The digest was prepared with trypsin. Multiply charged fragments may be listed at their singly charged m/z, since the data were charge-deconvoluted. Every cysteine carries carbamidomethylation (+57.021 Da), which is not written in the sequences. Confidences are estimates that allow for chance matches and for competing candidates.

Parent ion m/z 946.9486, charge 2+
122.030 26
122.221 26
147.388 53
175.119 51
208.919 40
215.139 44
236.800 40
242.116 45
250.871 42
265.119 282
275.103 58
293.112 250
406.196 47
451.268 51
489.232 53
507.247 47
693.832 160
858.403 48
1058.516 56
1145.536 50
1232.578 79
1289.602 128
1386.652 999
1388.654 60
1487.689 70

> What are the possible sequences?
1. EYLTPGSSLSEYDYIR 99%

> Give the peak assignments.
y1 175.119; y3 451.268; y6 858.403; y8 1058.516; y9 1145.536; y10 1232.578; y11 1289.602; y12 1386.652; y12++ 693.832; y13 1487.689; b2 293.112; b3 406.196; b4 507.247; b2-H2O 275.103; b4-H2O 489.232; a2 265.119; int(LT) 215.139; int(PGS) 242.116

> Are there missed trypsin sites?
There are none.